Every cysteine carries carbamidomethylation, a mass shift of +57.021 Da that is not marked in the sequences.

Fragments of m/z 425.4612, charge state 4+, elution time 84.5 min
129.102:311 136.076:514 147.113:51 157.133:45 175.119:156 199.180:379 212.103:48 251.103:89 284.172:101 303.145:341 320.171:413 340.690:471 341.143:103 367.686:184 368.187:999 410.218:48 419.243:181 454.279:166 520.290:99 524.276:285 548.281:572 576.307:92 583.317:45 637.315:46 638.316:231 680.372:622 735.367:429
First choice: YRVEPNEMPEGLHK
Estimated confidence: 99%
Modified residues: none; Chemical formula: C74H115N21O23S; Precursor mass error: -2.3 ppm; Species: Pseudomonas putida
Fragment ions: 129.102: y1-H2O | 136.076: imm Y | 147.113: y1 | 212.103: internal PN | 284.172: y2 | 303.145: b2-NH3 | 320.171: b2 | 340.690: y6++ | 341.143: internal EPN | 419.243: b3 | 454.279: y4 | 520.290: a4 | 548.281: b4 | 583.317: y5 | 680.372: y6

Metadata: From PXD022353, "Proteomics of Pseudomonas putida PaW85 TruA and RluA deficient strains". The sample is from Pseudomonas putida KT2440. Sample details: strain: PaW85 (KT2440 isogenic); material: whole cells; genotype: wild type; medium: M9 glucose + casamino acids; time: mid-log phase. Proteolysis was carried out with trypsin. MS instrument: LTQ Orbitrap XL.